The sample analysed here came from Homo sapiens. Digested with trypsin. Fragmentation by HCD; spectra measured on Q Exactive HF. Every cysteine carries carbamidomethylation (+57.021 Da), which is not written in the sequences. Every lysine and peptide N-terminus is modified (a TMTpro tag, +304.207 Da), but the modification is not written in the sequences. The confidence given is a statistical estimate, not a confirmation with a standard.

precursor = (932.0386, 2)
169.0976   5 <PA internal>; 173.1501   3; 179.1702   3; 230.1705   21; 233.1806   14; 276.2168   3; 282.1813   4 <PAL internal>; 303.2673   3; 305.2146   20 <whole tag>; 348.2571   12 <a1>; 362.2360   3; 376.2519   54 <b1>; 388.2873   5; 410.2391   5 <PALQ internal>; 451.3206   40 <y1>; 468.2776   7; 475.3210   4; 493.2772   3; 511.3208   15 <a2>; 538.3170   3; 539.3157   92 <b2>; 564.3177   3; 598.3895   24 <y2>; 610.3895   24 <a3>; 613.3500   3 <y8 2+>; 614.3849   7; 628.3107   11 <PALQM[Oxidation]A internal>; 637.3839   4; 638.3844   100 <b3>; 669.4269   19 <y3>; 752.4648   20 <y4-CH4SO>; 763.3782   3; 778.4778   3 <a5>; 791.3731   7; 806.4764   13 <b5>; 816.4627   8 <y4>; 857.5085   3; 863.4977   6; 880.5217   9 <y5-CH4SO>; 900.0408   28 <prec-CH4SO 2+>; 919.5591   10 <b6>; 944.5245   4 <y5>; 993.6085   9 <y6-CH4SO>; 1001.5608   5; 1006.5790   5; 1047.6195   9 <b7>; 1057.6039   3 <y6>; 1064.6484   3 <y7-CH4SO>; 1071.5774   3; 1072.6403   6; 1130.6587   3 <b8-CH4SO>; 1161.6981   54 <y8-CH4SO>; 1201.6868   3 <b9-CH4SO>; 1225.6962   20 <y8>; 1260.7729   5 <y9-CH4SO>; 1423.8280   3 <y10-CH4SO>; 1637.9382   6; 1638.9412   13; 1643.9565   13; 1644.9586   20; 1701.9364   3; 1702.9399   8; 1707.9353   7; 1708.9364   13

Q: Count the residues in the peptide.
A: Its length is 11 residues.

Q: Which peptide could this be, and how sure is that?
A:
1. AYVPALQM[Oxidation]AFK (firm)

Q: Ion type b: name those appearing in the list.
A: b1, b2, b3, b5, b6 and b7.